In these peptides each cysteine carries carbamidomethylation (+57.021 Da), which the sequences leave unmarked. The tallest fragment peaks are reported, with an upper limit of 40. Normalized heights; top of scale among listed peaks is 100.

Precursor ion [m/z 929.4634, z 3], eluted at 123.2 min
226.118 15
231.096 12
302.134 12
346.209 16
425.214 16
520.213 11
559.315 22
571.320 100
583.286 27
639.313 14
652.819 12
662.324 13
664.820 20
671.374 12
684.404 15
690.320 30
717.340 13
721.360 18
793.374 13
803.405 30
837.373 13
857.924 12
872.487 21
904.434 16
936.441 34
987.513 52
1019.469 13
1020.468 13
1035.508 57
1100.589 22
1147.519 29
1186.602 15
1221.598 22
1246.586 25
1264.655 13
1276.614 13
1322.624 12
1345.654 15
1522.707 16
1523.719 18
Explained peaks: b5 520.213, y5 559.315, b11^2+ 583.286, a7 662.324, b12^2+ 664.820, b7 690.320, b13^2+ 721.360, b8 803.405, y8 904.434, y9 1019.469, y9 M+1 1020.468, y10 1147.519, y11 1246.586, y12 1345.654
Suggested sequence: HN[Ammonia-loss]GIDGLIPHQYIVVQDTEDGVVER (confidence 35%) / VIDQEHDVVWTEAYIDSTLPQAQK selected as M+1 (confidence 10%) / anything else (confidence 55%)
Different peptides fit this precursor.
Precursor neutral mass: 2785.368 Da

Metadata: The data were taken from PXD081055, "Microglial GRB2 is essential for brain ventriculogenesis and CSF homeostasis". The sample derives from Mus musculus. Conditions of this sample: material: whole brain; genotype: microglia-specific Grb2 knockout (Cx3cr1-Cre Grb2 fl/fl); health: hydrocephalus. The protein sample was treated with trypsin for digestion. Instrument used: Q Exactive Plus. Fragmentation used: HCD.